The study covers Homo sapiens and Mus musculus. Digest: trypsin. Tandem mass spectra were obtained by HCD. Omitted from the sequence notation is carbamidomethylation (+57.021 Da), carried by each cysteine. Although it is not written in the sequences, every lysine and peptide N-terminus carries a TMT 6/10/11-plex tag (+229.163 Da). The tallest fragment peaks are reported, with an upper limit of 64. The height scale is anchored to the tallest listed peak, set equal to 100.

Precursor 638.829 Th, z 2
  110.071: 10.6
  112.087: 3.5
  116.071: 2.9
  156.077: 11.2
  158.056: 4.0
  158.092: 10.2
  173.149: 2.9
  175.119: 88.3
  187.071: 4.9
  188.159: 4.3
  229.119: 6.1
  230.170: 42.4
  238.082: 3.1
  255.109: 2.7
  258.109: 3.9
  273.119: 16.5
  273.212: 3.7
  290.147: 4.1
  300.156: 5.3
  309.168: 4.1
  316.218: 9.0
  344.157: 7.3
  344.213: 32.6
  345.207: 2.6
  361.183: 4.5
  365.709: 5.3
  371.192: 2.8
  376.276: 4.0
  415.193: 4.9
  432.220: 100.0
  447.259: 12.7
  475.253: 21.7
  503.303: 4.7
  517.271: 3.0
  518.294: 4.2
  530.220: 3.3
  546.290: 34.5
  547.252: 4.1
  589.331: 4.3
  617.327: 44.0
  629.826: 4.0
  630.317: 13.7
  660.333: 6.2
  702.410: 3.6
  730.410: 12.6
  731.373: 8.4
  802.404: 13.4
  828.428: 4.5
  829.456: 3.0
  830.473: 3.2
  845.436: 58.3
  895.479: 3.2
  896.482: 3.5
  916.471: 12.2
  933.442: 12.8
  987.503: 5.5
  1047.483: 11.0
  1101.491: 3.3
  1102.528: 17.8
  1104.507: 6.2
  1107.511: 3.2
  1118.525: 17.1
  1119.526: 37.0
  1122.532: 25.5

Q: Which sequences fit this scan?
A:
* NMAALDAADR | 0.99

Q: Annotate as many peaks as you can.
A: imm. R-17 at 112.09, y1-17 at 158.09, y1 at 175.12, internal-DA at 187.07, internal-LD at 229.12, intact tag at 230.17, internal-DAA at 258.11, y2-17 at 273.12, y2 at 290.15, internal-ALD at 300.16, a1 at 316.22, y3-17 at 344.16, b1 at 344.21, y3 at 361.18, internal-AALD at 371.19, y4-17 at 415.19, y4 at 432.22, a2 at 447.26, b2 at 475.25, a3 at 518.29, y5-17 at 530.22, b3 at 546.29, y5 at 547.25, a4 at 589.33, b4 at 617.33, precursor-18^2+ at 629.83, precursor-17^2+ at 630.32, y6 at 660.33, b5 at 730.41, y7 at 731.37, y8 at 802.40, b6 at 845.44, b7 at 916.47, y9 at 933.44, b8 at 987.50, b9 at 1102.53

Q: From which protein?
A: CDP-diacylglycerol--inositol 3-phosphatidyltransferase (CDIPT, O14735, Homo sapiens), residues 200 to 209; the same sequence is also encoded elsewhere (other genes: 1).